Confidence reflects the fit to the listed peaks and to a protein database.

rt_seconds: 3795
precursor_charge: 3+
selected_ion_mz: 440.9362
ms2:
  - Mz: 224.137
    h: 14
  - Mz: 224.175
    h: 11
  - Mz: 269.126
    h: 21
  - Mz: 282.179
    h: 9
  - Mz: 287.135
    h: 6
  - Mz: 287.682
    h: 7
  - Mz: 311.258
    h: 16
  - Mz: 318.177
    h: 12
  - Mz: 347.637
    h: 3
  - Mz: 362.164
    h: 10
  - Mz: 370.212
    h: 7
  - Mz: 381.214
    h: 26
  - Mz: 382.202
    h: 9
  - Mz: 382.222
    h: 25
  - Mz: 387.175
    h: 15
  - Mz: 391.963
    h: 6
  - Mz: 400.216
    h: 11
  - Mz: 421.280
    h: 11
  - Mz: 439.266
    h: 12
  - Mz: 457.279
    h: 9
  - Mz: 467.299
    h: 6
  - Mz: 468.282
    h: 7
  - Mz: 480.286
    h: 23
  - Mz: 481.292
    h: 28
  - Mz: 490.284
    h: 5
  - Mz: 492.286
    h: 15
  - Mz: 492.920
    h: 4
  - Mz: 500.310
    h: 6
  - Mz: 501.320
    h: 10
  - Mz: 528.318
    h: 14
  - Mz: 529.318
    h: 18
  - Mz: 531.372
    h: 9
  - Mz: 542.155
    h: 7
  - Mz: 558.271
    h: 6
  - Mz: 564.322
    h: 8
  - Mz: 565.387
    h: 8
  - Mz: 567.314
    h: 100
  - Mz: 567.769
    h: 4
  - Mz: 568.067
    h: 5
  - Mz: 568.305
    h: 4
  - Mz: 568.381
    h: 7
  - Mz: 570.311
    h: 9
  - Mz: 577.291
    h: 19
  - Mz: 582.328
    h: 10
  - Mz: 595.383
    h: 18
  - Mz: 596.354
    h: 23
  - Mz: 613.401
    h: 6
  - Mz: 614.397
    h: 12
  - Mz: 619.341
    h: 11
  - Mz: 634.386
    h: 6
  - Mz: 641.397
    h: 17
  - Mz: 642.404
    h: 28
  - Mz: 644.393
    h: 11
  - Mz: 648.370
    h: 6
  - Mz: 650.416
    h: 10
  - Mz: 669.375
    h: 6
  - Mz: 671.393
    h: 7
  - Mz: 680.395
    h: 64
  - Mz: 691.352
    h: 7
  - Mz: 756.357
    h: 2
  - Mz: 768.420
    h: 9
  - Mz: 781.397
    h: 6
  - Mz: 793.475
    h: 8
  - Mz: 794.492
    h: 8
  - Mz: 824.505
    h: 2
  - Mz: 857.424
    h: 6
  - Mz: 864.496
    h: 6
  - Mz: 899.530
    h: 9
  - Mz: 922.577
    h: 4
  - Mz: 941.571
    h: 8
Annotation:
y(3) +FSK: 381.214
y(4) +V: 480.286
y(5) +S: 567.314
y(6) +I: 680.395
y(7) +L: 793.475
b(4): 457.279
b(5) +A: 528.318
b(6) +L: 641.397
b(2)-H2O: 224.175
b(4)-H2O: 439.266
b(9)-H2O: 922.577
a(6): 613.401
internal QSA-H2O: 269.126
internal QSA: 287.135
internal IQSA: 400.216
First choice: KIQSALISVFSK [almost certain, 99%]
Calculated monoisotopic mass: 1319.7813 Da
Mass error: +4.1 ppm
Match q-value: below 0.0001
Species: Flavobacterium johnsoniae
Precursor neutral mass: 1319.787 Da
Stretches of unproven order: K1-S4, F10-K12

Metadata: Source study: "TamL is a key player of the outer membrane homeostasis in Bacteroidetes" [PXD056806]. Species of origin: Flavobacterium johnsoniae. The sample: medium: CYE medium. Proteins were proteolysed with trypsin. Recorded on timsTOF Pro.